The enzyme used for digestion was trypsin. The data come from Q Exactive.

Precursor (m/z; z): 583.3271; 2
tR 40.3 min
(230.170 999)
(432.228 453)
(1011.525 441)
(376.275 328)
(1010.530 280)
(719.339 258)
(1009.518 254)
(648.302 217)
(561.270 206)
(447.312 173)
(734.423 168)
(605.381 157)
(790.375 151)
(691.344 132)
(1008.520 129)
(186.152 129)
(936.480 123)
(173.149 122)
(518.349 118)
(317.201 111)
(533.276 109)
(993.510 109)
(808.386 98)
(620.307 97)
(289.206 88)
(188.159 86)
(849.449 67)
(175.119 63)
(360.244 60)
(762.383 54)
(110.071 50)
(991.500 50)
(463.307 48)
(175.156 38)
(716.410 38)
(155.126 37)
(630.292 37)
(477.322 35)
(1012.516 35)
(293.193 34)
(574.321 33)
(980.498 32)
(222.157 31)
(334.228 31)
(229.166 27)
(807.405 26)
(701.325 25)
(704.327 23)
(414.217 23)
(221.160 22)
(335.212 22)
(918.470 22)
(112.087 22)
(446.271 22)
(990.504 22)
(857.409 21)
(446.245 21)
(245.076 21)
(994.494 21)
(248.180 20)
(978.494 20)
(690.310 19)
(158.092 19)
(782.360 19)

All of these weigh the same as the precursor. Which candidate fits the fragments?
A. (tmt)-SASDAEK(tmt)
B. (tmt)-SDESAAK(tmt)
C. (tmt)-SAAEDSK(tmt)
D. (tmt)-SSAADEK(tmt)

Answer B: (tmt)-SDESAAK(tmt). Counting the matched b and y ions gives 4 for A, 12 for B, 5 for C and 4 for D.

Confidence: near certain
Fragment assignments: tag ion (230.17) | internal DE (245.08) | a1 (289.21) | b1 (317.20) | y1 (376.28) | b2-18 (414.22) | b2 (432.23) | y2 (447.31) | y3 (518.35) | a3 (533.28) | b3 (561.27) | parent-18(2+) (574.32) | y4 (605.38) | a4 (620.31) | b4-18 (630.29) | b4 (648.30) | a5 (691.34) | b5-18 (701.33) | y5-18 (716.41) | b5 (719.34) | y5 (734.42) | a6 (762.38) | b6 (790.38) | y6 (849.45)